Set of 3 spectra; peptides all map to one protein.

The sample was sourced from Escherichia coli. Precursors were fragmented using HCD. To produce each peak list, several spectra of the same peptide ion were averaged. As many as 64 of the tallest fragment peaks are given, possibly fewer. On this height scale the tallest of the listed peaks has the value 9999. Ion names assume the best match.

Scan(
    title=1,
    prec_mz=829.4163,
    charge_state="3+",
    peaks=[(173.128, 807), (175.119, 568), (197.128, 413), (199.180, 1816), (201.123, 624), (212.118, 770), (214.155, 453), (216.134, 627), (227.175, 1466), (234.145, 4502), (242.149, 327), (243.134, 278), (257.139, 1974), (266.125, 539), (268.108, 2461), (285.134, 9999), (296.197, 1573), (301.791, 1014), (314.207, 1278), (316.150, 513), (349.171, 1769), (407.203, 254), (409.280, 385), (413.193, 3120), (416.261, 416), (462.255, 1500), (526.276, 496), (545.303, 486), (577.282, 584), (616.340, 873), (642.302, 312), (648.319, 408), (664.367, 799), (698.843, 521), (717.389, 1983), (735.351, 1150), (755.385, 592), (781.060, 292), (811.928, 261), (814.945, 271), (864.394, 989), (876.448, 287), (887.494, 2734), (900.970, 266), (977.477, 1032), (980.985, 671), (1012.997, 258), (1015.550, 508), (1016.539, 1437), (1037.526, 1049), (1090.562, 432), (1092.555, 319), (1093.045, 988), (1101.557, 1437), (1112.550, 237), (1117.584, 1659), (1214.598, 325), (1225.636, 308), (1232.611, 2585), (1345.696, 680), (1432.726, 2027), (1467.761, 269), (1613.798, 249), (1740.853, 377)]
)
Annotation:
234.145: y2
349.171: y3
462.255: y4
577.282: y5
648.319: y6
735.351: y7
864.394: y8
977.477: y9
1090.562: y10
814.945: y15++
900.970: y17++
980.985: y18++
1037.526: y19++
1101.557: y20++
285.134: b2
413.193: b3
526.276: b4
642.302: b11++
698.843: b12++
755.385: b13++
811.928: b14++
876.448: b15++
1012.997: b18++
216.134: y2-H2O
316.150: y6-NH3++
1092.555: y20-H2O++
1093.045: y20-NH3++
257.139: a2
199.180: internal LL-CO
214.155: internal QL-CO
227.175: internal LL
242.149: internal QL
243.134: internal LE
266.125: internal HQ
Sequence: FHQLC(cam)GDRPATLLLESADIDSK
Match probability: 0.99

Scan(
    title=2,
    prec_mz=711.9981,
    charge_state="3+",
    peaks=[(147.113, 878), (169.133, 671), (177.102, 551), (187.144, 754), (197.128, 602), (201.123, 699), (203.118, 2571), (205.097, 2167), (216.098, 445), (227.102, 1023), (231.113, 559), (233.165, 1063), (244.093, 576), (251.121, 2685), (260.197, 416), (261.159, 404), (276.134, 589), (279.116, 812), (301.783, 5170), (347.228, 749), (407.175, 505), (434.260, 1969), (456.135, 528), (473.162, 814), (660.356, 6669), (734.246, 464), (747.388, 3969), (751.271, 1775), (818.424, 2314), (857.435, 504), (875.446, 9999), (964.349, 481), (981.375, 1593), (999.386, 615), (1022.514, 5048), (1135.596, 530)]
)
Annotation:
147.113: y1
260.197: y2
347.228: y3
434.260: y4
660.356: y6
747.388: y7
818.424: y8
875.446: y9
1022.514: y10
1135.596: y11
279.116: b2
407.175: b3
751.271: b6
999.386: b8
857.435: y9-H2O
734.246: b6-NH3
981.375: b8-H2O
251.121: a2
177.102: internal FG-CO
201.123: internal SL
205.097: internal FG
216.098: internal GAS
227.102: internal PE
233.165: internal LF-CO
244.093: internal QD
261.159: internal LF
276.134: internal FGA
473.162: internal QDND
Sequence: FMQDNDFTLFGASPESSLK
Match probability: 0.99

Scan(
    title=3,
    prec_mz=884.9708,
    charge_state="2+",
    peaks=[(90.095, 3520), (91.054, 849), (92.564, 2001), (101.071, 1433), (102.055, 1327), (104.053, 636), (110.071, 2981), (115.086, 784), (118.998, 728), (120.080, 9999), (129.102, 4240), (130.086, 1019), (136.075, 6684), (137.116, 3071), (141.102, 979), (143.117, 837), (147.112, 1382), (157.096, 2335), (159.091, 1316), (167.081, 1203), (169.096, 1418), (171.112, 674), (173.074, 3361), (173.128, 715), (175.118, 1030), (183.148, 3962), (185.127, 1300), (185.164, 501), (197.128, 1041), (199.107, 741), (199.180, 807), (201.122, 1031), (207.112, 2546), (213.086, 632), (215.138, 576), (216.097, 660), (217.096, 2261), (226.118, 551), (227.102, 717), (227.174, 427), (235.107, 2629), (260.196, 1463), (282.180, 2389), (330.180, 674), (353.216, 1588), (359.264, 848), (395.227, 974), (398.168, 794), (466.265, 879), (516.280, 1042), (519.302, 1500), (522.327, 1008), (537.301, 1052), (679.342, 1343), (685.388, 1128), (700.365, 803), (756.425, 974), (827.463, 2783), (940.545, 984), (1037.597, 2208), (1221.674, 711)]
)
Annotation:
147.112: y1
260.196: y2
359.264: y3
522.327: y4
685.388: y5
756.425: y6
827.463: y7
940.545: y8
1037.597: y9
519.302: y9++
1221.674: y11
235.107: b2
129.102: y1-H2O
130.086: y1-NH3
217.096: b2-H2O
330.180: b3-H2O
207.112: a2
173.128: internal SL-CO
185.127: internal LA
201.122: internal SL
282.180: internal PLA
353.216: internal PLAA
395.227: internal PSPL
398.168: internal AYY
466.265: internal PSPLA
516.280: internal PLAAY
537.301: internal PSPLAA
679.342: internal PLAAYY
120.080: imm. F
136.075: imm. Y
Sequence: FSLPCPSPLAAYYVLK
Match probability: 0.99

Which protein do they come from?
Anthranilate synthase component 1 (trpE, P00895).

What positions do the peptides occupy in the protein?
FHQLCGDRPATLLLESADIDSK (25-46), FSLPCPSPLAAYYVLK (270-285), FMQDNDFTLFGASPESSLK (295-313).

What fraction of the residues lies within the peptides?
57/520 residues (11%).